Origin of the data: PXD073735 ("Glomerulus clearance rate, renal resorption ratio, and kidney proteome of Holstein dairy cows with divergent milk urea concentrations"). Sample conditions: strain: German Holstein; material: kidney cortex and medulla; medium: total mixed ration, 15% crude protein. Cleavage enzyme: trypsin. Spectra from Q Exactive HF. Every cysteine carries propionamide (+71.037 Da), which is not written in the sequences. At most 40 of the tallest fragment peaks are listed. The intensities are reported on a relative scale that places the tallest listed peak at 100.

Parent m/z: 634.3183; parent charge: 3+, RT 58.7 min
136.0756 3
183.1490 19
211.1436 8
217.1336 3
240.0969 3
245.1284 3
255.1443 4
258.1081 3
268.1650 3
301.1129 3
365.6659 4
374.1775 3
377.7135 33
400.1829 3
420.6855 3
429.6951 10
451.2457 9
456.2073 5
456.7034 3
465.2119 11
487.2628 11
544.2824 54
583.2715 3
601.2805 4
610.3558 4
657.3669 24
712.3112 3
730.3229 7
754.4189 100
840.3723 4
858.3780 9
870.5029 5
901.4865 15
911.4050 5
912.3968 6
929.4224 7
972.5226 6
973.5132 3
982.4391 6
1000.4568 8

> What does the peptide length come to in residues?
18 residues in total.

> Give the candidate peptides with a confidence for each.
QLETEEQAAFPLGGASPR (98%)

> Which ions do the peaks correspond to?
183.1490 [PL-CO internal] | 211.1436 [PL internal] | 217.1336 [FP-CO internal] | 240.0969 [EQ-H2O internal] | 245.1284 [FP internal] | 255.1443 [y2-NH3] | 258.1081 [EQ internal] | 268.1650 [PLG internal] | 377.7135 [y8^2] | 400.1829 [EQAA internal] | 451.2457 [y9^2] | 487.2628 [y5] | 544.2824 [y6] | 583.2715 [b5-H2O] | 601.2805 [b5] | 657.3669 [y7] | 712.3112 [b6-H2O] | 730.3229 [b6] | 754.4189 [y8] | 840.3723 [b7-H2O] | 858.3780 [b7] | 901.4865 [y9] | 911.4050 [b8-H2O] | 912.3968 [b8-NH3] | 929.4224 [b8] | 972.5226 [y10] | 982.4391 [b9-H2O] | 1000.4568 [b9]